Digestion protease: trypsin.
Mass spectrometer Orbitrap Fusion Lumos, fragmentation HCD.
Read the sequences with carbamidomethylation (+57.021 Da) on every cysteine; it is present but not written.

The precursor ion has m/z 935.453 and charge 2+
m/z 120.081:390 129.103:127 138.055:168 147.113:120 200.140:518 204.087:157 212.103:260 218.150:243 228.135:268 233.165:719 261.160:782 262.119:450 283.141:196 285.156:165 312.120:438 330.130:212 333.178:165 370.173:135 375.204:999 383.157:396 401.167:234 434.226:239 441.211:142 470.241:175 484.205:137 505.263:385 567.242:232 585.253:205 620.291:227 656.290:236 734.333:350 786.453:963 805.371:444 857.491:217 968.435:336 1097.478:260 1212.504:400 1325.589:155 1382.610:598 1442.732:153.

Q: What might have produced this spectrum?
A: IFNIGLDEYANDATDAK
Reliability: 99%
Lower-ranked matches: n/a

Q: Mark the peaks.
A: imm. F 120.081, y1-H2O 129.103, y1 147.113, y2-H2O 200.140, y2 218.150, NI internal 228.135, a2 233.165, b2 261.160, FN internal 262.119, NIG internal 285.156, y3 333.178, b3 375.204, y4 434.226, y5 505.263, y6 620.291, y7 734.333, y8 805.371, y9 968.435, y10 1097.478, y11 1212.504, y12 1325.589, y13 1382.610